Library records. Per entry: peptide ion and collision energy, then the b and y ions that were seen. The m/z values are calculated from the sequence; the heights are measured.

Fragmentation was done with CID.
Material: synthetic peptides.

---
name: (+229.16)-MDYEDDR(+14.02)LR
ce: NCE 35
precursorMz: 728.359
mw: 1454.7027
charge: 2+
peak_mz: [287.177,288.203,361.211,458.320,476.238,490.743,548.257,573.347,584.761,639.301,641.303,688.374,768.344,883.370,980.480,998.397,1095.506,1168.514,1281.598]
h: [1,4,7,36,86,10,3,32,8,4,40,14,20,100,35,62,3,3,7]
ann: ["y4 2+","y2","b1","y3","b2","y7 2+","y8 2+","y4","b7 2+","b3","b8 2+","y5","b4","b5","y7","b6","y8","b7","b8"]

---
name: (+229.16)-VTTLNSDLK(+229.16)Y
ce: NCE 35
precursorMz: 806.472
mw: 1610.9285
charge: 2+
peak_mz: [329.239,430.286,484.766,531.334,539.339,541.308,591.832,642.356,644.418,652.423,715.935,758.461,767.450,845.493,854.482,960.520,968.525,1073.604,1081.609,1182.657,1283.704]
h: [19,12,2,16,15,1,2,5,16,73,100,16,11,6,14,70,26,9,13,14,31]
ann: ["b1","b2","y6 2+","b3","y2","y7 2+","y8 2+","y9 2+","b4","y3","b9 2+","b5","y4","b6","y5","b7","y6","b8","y7","y8","y9"]

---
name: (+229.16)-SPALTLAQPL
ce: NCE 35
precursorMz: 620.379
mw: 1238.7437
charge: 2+
peak_mz: [229.155,357.213,414.255,428.250,485.292,541.334,598.376,642.382,699.424,812.508,883.545,1011.604]
h: [48,3,1,2,2,4,7,2,5,6,9,100]
ann: ["y2","y3","b2","y4","b3","y5","b4","y6","b5","b6","b7","b8"]

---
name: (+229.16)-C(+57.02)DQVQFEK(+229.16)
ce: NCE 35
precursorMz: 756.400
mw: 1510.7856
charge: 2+
peak_mz: [376.276,390.201,390.726,504.290,505.228,633.286,652.387,732.355,780.445,860.413,879.514,1007.572,1122.599,1136.524]
h: [30,14,1,4,100,31,32,27,28,30,20,71,18,29]
ann: ["y1","b1","y4 2+","y6 2+","b2","b3","y3","b4","y4","b5","y5","y6","y7","b7"]

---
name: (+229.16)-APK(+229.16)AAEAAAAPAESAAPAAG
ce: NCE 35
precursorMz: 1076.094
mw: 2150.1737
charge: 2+
peak_mz: [315.166,655.895,739.940,804.461,826.555,841.405,847.978,883.496,897.592,912.442,919.015,967.541,1003.060,1026.635,1038.578,1097.672,1168.709,1239.746,1310.783,1478.873,1607.916,1765.985,1837.022]
h: [1,21,4,14,1,6,8,23,1,2,100,2,13,4,14,3,6,12,37,1,2,2,7]
ann: ["y4","b10 2+","b12 2+","b13 2+","b4","y10","b14 2+","b15 2+","b5","y11","b16 2+","b17 2+","b18 2+","b6","b19 2+","b7","b8","b9","b10","b12","b13","b15","b16"]

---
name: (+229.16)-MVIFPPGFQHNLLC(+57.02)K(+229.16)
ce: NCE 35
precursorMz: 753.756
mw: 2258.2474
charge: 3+
peak_mz: [361.211,376.276,460.279,507.292,536.306,571.321,573.363,644.855,649.390,673.366,692.376,720.432,721.892,749.397,762.474,770.419,805.939,817.484,843.953,862.481,876.517,900.495,942.497,950.029,971.559,1013.576,1118.627,1141.635,1246.686,1288.703,1345.725,1383.745,1442.778,1539.830]
h: [13,19,22,15,66,2,45,3,72,4,48,99,44,1,67,90,100,8,12,43,70,8,13,13,13,28,17,4,38,1,3,2,4,2]
ann: ["b1","y1","b2","y6 2+","y2","y7 2+","b3","y8 2+","y3","y9 2+","b10 2+","b4","y10 2+","b11 2+","y4","y11 2+","b12 2+","b5","y12 2+","b13 2+","y5","y13 2+","b14 2+","y14 2+","b7","y6","b8","y7","b9","y8","y9","b10","y10","y11"]

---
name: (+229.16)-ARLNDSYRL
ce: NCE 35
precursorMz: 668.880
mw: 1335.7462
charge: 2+
peak_mz: [400.235,451.266,457.308,525.282,538.298,603.333,653.325,684.435,767.368,799.462,880.452,886.494,1049.558]
h: [5,2,3,2,88,67,4,2,2,100,5,1,3]
ann: ["b5 2+","y3","b2","b7 2+","y4","b8 2+","y5","b4","y6","b5","y7","b6","b7"]

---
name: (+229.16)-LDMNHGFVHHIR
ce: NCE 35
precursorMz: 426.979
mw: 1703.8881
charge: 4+
peak_mz: [175.119,213.135,281.664,288.203,289.165,331.198,334.851,343.254,372.865,404.732,416.545,420.715,433.243,449.226,458.281,473.238,501.773,510.933,522.760,558.794,562.321,572.295,589.322,640.824,661.389,703.365,1143.582]
h: [17,67,19,30,5,6,38,2,9,19,75,8,22,11,100,9,38,3,30,12,12,41,11,38,3,22,2]
ann: ["y1","y3 2+","y4 2+","y2","y7 3+","y5 2+","y8 3+","b1","y9 3+","y6 2+","y10 3+","b5 2+","y7 2+","b6 2+","b2","b10 3+","y8 2+","b11 3+","b7 2+","y9 2+","y4","b8 2+","b3","b9 2+","y5","b4","b8"]

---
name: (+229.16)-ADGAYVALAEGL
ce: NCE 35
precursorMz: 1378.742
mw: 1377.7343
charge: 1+
peak_mz: [416.234,473.256,544.293,573.324,672.393,707.356,806.425,877.462,963.515,990.546,1061.583,1190.625,1247.647]
h: [27,11,34,5,2,77,77,100,14,73,43,34,9]
ann: ["b2","b3","b4","y6","y7","b5","b6","b7","y10","b8","b9","b10","b11"]